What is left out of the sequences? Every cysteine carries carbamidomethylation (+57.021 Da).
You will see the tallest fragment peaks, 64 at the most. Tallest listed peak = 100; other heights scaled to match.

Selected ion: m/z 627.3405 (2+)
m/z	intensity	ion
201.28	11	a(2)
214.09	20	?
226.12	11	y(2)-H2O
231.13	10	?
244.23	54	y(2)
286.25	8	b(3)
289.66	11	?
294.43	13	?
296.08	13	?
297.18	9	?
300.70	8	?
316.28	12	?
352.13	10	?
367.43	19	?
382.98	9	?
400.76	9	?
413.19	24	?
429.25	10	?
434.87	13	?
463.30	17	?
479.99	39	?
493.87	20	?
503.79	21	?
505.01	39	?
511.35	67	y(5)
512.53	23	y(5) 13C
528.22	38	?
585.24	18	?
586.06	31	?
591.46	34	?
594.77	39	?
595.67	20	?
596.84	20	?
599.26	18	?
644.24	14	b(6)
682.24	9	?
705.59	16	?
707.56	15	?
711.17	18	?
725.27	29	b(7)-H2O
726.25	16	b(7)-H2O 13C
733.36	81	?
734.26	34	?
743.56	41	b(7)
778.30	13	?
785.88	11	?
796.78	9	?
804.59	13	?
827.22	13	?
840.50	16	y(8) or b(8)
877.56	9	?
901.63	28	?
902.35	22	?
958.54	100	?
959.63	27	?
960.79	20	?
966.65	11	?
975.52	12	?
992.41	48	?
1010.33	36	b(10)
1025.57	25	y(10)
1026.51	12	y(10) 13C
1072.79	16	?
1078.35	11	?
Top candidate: VEGQETVPAVPK, very strong, 99%
Monoisotopic mass: 1252.6663 Da
Precursor error: +0.1 ppm
Bond coverage: 5 of 11
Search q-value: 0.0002
Protein's organism: Bacillus subtilis
Measured neutral mass: 1252.666 Da
Order taken from the database: V1-E2, Q4-T6, P8-V10, P11-K12

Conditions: Species of origin: Bacillus subtilis subsp. subtilis str. 168. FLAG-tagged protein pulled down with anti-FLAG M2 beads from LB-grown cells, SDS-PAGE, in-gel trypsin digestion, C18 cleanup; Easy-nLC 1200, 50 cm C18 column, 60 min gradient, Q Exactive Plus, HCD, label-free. The sample: strain: 168; material: cells; medium: LB; extract: anti-FLAG affinity pull-down, in-gel tryptic digest. The peptides result from digestion with trypsin. Instrument used: Q Exactive Plus. Fragments were measured at unit resolution, so match them within 0.5 m/z.